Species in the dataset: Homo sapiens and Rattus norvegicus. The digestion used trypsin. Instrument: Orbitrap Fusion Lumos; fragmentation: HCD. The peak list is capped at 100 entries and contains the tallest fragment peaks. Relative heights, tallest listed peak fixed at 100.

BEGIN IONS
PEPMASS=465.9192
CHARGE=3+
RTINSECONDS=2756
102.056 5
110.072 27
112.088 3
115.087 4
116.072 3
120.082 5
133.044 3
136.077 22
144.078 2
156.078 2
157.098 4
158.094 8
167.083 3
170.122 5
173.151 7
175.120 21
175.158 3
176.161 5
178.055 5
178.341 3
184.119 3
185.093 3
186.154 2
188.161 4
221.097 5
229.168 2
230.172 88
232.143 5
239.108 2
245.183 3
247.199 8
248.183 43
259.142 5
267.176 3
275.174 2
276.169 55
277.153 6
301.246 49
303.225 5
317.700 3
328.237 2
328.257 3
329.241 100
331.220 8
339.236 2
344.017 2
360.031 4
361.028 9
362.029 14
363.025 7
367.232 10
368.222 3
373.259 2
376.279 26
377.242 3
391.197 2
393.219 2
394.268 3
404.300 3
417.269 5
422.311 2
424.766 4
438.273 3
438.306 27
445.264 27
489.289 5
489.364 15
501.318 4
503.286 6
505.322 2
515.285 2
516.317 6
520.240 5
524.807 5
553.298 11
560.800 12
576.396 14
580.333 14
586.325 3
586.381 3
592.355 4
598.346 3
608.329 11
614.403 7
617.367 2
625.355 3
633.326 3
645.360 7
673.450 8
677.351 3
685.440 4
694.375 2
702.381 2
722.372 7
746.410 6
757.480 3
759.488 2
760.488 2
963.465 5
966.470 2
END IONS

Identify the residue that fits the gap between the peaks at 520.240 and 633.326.
With a residue mass of 113.084, leucine or isoleucine (L/I) matches the gap of 113.086.

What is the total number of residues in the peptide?
The peptide is 9 residues long.

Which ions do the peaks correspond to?
102.056 is imm E, 112.088 is imm R-NH3, 120.082 is imm F, 158.094 is y1-NH3, 175.120 is y1, 230.172 is tag ion, 259.142 is y2-NH3, 267.176 is b2++, 276.169 is y2, 377.242 is b1, 391.197 is y3, 503.286 is b6++, 516.317 is b2-NH3, 520.240 is y4, 560.800 is b7++, 633.326 is y5, 645.360 is b3-NH3, 746.410 is b4-NH3

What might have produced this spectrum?
[TMT6plex]-FRETLEDTR
ID confidence: 0.99